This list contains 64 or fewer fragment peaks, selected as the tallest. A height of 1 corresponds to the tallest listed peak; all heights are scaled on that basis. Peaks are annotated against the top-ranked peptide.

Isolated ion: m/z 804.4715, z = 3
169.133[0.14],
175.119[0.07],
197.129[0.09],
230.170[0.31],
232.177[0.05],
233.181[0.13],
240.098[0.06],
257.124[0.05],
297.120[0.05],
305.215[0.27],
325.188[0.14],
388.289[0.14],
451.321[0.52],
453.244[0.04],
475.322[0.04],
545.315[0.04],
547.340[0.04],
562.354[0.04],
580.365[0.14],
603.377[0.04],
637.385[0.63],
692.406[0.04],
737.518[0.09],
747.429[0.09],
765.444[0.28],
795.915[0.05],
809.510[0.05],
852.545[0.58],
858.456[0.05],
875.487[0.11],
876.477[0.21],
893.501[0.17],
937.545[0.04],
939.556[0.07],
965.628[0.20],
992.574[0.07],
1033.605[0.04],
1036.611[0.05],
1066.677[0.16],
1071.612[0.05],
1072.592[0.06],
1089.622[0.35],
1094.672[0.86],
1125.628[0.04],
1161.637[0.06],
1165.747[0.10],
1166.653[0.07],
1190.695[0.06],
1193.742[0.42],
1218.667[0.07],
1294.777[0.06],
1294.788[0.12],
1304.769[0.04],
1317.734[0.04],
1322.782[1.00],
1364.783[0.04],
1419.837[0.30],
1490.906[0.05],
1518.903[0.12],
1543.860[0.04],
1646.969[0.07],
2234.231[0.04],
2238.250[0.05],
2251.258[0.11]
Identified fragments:
m/z 451.32: y1
m/z 580.37: y2
m/z 637.39: y3
m/z 765.44: y4
m/z 893.50: y5
m/z 992.57: y6
m/z 1089.62: y7
m/z 545.32: y7^2
m/z 1218.67: y8
m/z 1317.73: y9
m/z 737.52: b1
m/z 852.55: b2
m/z 965.63: b3
m/z 1094.67: b4
m/z 1193.74: b5
m/z 1322.78: b6
m/z 1419.84: b7
m/z 1518.90: b8
m/z 1646.97: b9
m/z 562.35: y2-H2O
m/z 747.43: y4-H2O
m/z 875.49: y5-H2O
m/z 876.48: y5-NH3
m/z 1071.61: y7-H2O
m/z 1072.59: y7-NH3
m/z 1304.77: b6-H2O
m/z 1066.68: a4
m/z 1165.75: a5
m/z 1294.79: a6
m/z 1490.91: a8
m/z 169.13: int(PV-CO)
m/z 197.13: int(PV)
m/z 257.12: int(QQ)
m/z 325.19: int(PVQ)
m/z 453.24: int(PVQQ)
m/z 305.22: cleaved tag
Sequence: (tmtpro)-K(tmtpro)DIEVEPVQQGEK(tmtpro) (very strong, 99%)
Modified residues: a TMTpro tag on the N-terminus, a TMTpro tag on K1 and a TMTpro tag on K13; Elemental formula: C88[13C]21H182N20[15N]6O33; Monoisotopic mass: 2410.3889 Da; Backbone bonds with an ion: 12 of 12; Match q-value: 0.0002; Source protein: Rho-associated protein kinase 1 (Rock1, P70335); Residues: 1208-1220; Precursor neutral mass: 2410.393 Da

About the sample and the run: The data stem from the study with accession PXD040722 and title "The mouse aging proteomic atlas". Species: Mus musculus. Sample conditions: strain: C57BL/6J; genotype: wild type; mixed in run: ages 6, 15, 24 and 30 months. Proteins were subjected to digestion with trypsin. Spectrometer: Orbitrap Fusion Lumos.